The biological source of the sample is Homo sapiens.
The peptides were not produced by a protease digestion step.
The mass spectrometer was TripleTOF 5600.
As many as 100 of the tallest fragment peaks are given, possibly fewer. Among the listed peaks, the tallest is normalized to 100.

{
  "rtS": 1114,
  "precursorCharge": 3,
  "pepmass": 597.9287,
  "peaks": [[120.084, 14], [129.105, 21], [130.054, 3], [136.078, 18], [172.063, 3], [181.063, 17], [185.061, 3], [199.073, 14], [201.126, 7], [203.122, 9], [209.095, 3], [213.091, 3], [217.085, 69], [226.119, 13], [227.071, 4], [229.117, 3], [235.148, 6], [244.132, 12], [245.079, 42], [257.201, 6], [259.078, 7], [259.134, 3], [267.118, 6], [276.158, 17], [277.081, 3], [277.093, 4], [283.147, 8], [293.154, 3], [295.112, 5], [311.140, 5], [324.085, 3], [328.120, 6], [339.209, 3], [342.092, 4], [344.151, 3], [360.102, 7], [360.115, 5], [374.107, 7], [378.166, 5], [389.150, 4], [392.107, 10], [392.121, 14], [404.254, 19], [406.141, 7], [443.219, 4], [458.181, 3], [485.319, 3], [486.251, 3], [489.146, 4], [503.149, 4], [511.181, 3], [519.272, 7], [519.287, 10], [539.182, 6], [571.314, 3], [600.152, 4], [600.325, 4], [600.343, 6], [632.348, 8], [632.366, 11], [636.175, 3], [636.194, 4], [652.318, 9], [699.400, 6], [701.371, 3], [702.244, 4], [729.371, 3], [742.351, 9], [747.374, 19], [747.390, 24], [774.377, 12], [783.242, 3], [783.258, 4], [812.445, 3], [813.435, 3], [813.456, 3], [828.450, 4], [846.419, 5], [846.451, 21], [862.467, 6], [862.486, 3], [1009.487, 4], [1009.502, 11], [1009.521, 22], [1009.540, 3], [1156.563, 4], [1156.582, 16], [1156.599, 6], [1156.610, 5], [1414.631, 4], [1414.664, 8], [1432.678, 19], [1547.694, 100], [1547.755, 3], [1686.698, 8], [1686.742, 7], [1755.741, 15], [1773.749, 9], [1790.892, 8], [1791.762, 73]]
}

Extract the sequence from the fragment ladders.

Neutral mass 1790.764 Da (precursor m/z 597.9287, 3+).

y series from the C-terminal end, starting value H2O + H+ (19.018):
y2 276.158: +257.140 = a gap that may be E + K, or R + T (this step gives no order)
y3 404.254: +128.096 = K
y4 519.272: +115.018 = D
y5 632.366: +113.094 = L/I
y6 747.390: +115.024 = D
y7 846.451: +99.061 = V
y8 1009.521: +163.070 = Y
y9 1156.582: +147.061 = F
y11 1432.678: +276.096 = a gap that may be E + F, or E + M(+15.99) (this step gives no order)
y12 1547.694: +115.016 = D
Going from the last y ion to the whole peptide (MH+): 244.08 = a gap that may be D + E, or M(+15.99) + P (this step gives no order)

b ions: N-terminus first, starting mass one proton (1.007):
b2 245.079: +244.072 = a gap that may be D + E, or M(+15.99) + P (this step gives no order)
b3 360.102: +115.023 = D
b4 489.146: +129.044 = E
b5 636.175: +147.029 = M(+15.99)
b6 783.258: +147.083 = F

The steps fix (244.072 Da)DEM(ox)FYVDLDK(257.140 Da), where a mass stands for residues that they leave open. Read L as L or I.

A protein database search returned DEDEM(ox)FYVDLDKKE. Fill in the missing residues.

Gap 244.072 -> DE (244.070)
Gap 257.140 -> KE (257.138)
Its calculated mass is 1790.756 Da, and the precursor gives 1790.764.

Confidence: near certain
Assigned peaks: 136.08 [Imm-Y]; 217.09 [a2]; 229.12 [internal DL]; 244.13 [internal DK]; 245.08 [b2]; 259.13 [y2-NH3]; 267.12 [internal M(ox)F-CO]; 276.16 [y2]; 283.15 [internal FY-CO]; 295.11 [internal M(ox)F]; 311.14 [internal FY]; 342.09 [b3-H2O]; 360.10 [b3]; 378.17 [internal YVD]; 404.25 [y3]; 489.15 [b4]; 519.27 [y4]; 539.18 [internal DEM(ox)F]; 632.37 [y5]; 636.18 [b5]; 652.32 [y10 2+]; 729.37 [y6-H2O]; 747.39 [y6]; 783.26 [b6]; 828.45 [y7-H2O]; 846.45 [y7]; 1009.52 [y8]; 1156.58 [y9]; 1414.66 [y11-H2O]; 1432.68 [y11]; 1547.69 [y12]; 1791.76 [p]